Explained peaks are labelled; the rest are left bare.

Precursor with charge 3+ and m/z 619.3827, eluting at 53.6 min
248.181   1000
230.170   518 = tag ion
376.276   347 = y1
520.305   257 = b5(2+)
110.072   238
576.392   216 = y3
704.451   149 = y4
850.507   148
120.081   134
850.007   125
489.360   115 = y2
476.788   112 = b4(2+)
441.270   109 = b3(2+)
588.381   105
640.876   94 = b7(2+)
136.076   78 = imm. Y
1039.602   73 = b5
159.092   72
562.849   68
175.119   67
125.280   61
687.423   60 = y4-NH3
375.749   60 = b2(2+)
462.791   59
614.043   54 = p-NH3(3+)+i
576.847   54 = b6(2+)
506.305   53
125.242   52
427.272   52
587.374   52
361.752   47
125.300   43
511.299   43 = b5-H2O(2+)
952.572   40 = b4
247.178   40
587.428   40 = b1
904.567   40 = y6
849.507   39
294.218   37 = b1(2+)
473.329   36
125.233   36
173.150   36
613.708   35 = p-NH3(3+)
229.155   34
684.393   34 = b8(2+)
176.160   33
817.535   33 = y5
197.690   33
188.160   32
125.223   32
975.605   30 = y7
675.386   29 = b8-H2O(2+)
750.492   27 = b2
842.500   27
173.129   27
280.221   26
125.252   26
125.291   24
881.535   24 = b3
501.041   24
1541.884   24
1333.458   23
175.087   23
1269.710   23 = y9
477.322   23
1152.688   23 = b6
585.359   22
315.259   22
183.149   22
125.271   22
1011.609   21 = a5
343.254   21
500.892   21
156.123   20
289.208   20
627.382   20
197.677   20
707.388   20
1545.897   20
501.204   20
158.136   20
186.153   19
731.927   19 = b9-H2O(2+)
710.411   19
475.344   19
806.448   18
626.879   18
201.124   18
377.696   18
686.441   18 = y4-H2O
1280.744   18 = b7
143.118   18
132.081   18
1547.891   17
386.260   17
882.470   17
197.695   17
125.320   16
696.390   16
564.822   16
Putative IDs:
1. (+229.16)-K(+229.16)YMASIQSLK(+229.16) (very high, 99%)
Monoisotopic mass: 1855.1210 Da
Error: +2.8 ppm
Matched intensity: 44%
Cleavages seen: 9 of 9
Observed mass: 1855.126 Da
Residues the ladder does not order: none

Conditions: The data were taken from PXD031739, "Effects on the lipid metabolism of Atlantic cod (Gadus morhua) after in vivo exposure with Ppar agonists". Organism of origin: Gadus morhua. Experimental condition: material: liver. Protease: trypsin. Run on Q Exactive, fragmented with HCD.